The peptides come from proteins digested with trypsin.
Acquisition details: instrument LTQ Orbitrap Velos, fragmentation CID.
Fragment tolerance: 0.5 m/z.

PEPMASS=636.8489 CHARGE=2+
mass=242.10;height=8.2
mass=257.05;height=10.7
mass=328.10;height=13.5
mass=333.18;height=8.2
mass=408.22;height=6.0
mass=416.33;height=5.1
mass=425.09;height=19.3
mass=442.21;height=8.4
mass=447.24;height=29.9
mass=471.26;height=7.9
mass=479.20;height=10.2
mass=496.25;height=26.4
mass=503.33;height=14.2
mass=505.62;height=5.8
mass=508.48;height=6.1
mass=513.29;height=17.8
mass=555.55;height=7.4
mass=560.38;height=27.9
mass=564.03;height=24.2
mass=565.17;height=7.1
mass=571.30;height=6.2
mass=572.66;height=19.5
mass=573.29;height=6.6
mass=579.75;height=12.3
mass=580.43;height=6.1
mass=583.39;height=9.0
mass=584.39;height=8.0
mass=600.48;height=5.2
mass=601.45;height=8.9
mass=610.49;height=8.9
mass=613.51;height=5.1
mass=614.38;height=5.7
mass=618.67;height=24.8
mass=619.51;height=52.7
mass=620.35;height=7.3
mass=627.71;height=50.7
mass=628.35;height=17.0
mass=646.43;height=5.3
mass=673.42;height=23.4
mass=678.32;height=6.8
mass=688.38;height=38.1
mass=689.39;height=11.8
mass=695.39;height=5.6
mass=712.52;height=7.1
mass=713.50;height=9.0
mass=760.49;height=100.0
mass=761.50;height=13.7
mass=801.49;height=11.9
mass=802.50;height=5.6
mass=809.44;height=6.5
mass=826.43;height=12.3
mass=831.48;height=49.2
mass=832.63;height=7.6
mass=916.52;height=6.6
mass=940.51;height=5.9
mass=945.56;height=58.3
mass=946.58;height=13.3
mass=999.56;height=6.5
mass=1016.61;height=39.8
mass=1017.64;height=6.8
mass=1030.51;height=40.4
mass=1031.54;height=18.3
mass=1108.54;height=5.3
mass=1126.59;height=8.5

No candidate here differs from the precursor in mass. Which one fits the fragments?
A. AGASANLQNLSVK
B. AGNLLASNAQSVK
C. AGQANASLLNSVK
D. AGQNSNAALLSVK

C fits best. The matched b and y ions number 9 for A, 8 for B, 21 for C and 9 for D.

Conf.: very high
Peak labels: 333.18 = y3; 447.24 = y4; 560.38 = y5; 673.42 = y6; 760.49 = y7; 831.48 = y8; 416.33 = y8^2+; 945.56 = y9; 1016.61 = y10; 601.45 = y12^2+; 257.05 = b3; 328.10 = b4; 442.21 = b5; 513.29 = b6; 713.50 = b8; 826.43 = b9; 940.51 = b10; 1126.59 = b12; 425.09 = b5-17; 496.25 = b6-17; 695.39 = b8-18; 809.44 = b9-17; 1108.54 = b12-18; 627.71 = precursor-18^2+; 761.50 = y7 M+1; 832.63 = y8 M+1; 946.58 = y9 M+1; 1017.64 = y10 M+1